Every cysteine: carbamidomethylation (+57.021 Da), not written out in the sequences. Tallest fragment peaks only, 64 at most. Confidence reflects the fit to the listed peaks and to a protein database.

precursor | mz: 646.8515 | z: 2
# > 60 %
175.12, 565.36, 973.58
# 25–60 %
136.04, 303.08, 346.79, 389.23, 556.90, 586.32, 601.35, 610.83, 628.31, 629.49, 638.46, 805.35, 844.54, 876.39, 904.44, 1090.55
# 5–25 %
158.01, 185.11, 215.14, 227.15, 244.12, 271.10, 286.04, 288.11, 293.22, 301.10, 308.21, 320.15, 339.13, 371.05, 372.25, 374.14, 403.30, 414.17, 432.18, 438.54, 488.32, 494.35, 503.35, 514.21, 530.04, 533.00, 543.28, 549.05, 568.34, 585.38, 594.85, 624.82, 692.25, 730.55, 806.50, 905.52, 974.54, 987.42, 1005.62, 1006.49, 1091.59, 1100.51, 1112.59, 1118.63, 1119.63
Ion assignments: 175.12 is y1, 288.11 is y2, 303.08 is b2-NH3, 320.15 is b2, 346.79 is b5++, 372.25 is y3-NH3, 389.23 is y3, 403.30 is b6++, 432.18 is b3-NH3, 488.32 is y4, 503.35 is b8++, 565.36 is y9++, 601.35 is y5, 692.25 is b5, 730.55 is y6, 805.35 is b6, 806.50 is b6 isotope, 844.54 is y7, 904.44 is b7, 905.52 is b7 isotope, 973.58 is y8, 974.54 is y8 isotope, 987.42 is b8-H2O, 1005.62 is b8, 1100.51 is b9-H2O, 1112.59 is y9-NH3, 1118.63 is b9, 1119.63 is b9 isotope
Top candidate: YRENELVTLR, 99%
Mods: none
Error: -0.0 ppm
Intensity explained: 52%
Protein match: Linoleate 9S-lipoxygenase A (LOX1.1, P38415)
Residues: 175-184
Species: Solanum lycopersicum
Order not fixed by the main ion series: none

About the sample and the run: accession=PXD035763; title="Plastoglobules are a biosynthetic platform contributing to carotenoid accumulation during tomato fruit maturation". Derived from Solanum lycopersicum. Sample details: strain: Micro-Tom; material: fruit plastoglobules. Proteins were subjected to digestion with trypsin. Acquisition instrument: Orbitrap Exploris 480. The fragment scans are low resolution (about ±0.5 m/z).